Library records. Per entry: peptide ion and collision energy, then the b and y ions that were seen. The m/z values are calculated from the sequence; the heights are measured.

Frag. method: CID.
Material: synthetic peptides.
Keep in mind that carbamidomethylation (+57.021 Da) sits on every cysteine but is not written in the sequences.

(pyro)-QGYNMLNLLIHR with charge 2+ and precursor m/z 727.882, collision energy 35
312.178 32 y2
332.124 1 b3
425.262 50 y3
439.782 2 y7²⁺
446.167 33 b4
505.302 4 y8²⁺
538.346 51 y4
562.324 7 y9²⁺
577.208 100 b5
640.826 3 b11²⁺
643.856 12 y10²⁺
651.430 32 y5
672.366 7 y11²⁺
690.292 20 b6
765.473 69 y6
804.334 9 b7
878.557 46 y7
917.419 96 b8
1009.598 15 y8
1030.503 14 b9
1123.641 1 y9
1143.587 4 b10
1280.646 16 b11

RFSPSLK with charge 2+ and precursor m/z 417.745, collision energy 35
147.113 26 y1
260.197 10 y2
288.150 2 b5²⁺
304.177 2 b2
347.229 2 y3
391.209 9 b3
444.282 6 y4
488.262 1 b4
531.314 3 y5
575.294 42 b5
678.382 3 y6
688.378 100 b6

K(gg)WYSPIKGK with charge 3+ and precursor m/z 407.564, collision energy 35
204.134 1 y2
271.687 9 y5²⁺
315.203 6 y6²⁺
332.229 2 y3
340.164 1 b4²⁺
388.690 100 b5²⁺
396.734 8 y7²⁺
429.224 2 b2
445.313 2 y4
489.774 3 y8²⁺
542.366 13 y5
592.288 3 b3
629.398 5 y6
679.320 4 b4

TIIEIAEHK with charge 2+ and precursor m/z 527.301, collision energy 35
215.139 33 b2
242.629 2 y4²⁺
284.172 7 y2
328.223 7 b3
363.693 2 y6²⁺
413.214 9 y3
420.235 75 y7²⁺
454.248 2 b8²⁺
457.266 12 b4
476.777 5 y8²⁺
484.251 24 y4
570.350 4 b5
597.336 27 y5
641.387 4 b6
726.378 43 y6
770.429 2 b7
839.462 100 y7
907.488 8 b8

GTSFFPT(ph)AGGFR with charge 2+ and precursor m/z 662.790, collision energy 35
322.187 2 y2
344.644 1 y6²⁺
379.209 4 y3
393.177 7 b4
436.230 18 y4
466.705 8 y8²⁺
507.267 6 y5
540.245 32 b5
583.755 17 y10²⁺
634.279 30 y11²⁺
637.298 4 b6
688.281 15 y6
785.334 100 y7
818.312 1 b7
889.349 1 b8
932.403 28 y8
1079.471 3 y9
1150.460 1 b11
1166.503 2 y10

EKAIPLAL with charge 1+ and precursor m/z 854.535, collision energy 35
316.223 1 y3
329.182 6 b3
413.276 100 y4
442.266 15 b4
526.360 12 y5
539.319 2 b5
652.403 11 b6
723.440 50 b7

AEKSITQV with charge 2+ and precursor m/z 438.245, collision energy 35
201.087 43 b2
246.145 19 y2
329.182 18 b3
338.205 1 y6²⁺
347.193 48 y3
379.706 100 b7²⁺
402.727 16 y7²⁺
416.214 26 b4
460.277 4 y4
529.298 49 b5
547.309 21 y5
630.346 40 b6
675.404 84 y6
758.404 71 b7
804.446 3 y7

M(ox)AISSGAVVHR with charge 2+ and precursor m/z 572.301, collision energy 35
175.119 5 y1
219.080 15 b2
312.178 16 y2
332.164 47 b3
363.206 2 y7²⁺
406.722 5 y8²⁺
411.246 26 y3
419.196 5 b4
463.264 14 y9²⁺
498.783 3 y10²⁺
506.228 2 b5
510.315 13 y4
563.249 26 b6
581.352 6 y5
634.286 2 b7
638.373 28 y6
725.405 30 y7
733.355 5 b8
812.437 100 y8
832.423 4 b9
925.521 19 y9
969.482 8 b10
996.559 2 y10